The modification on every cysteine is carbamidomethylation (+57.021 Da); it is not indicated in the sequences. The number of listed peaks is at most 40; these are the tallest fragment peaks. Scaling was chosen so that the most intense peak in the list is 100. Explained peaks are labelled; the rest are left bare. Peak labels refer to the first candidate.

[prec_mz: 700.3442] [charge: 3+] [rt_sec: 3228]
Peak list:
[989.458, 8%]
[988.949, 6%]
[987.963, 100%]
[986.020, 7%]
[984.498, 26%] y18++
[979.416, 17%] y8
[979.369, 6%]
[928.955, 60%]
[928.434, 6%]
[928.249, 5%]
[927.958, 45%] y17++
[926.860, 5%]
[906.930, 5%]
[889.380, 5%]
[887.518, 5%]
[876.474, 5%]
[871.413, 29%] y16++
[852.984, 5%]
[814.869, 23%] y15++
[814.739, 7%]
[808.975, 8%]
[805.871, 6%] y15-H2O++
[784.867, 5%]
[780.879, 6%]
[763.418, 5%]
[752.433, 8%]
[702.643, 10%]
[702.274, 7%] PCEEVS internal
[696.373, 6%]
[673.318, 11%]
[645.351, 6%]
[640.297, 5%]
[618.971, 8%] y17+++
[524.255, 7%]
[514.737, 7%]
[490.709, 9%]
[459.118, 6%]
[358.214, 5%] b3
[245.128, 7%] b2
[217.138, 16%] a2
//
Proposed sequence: MLLIGVHGPTTPCEEVSMK (prob. 90%)
Modified residues: only the fixed ones
Calculated mass: 2098.0261 Da
Precursor error: -7.3 ppm
Share of listed intensity explained: 36%
Bond coverage: 5 of 18
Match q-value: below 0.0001
Source protein: Filamin-B (FLNB, O75369)
Measured neutral mass: 2098.011 Da
Cleavage: one end was not made by the enzyme
Order not fixed by the main ion series: G5-T11, P12-K19

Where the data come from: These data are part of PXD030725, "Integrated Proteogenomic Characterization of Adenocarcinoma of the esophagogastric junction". The sample was sourced from Homo sapiens. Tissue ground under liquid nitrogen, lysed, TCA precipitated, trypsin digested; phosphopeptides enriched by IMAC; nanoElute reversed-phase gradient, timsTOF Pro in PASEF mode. The sample: material: esophagogastric junction tissue. Proteins were cut into peptides with trypsin.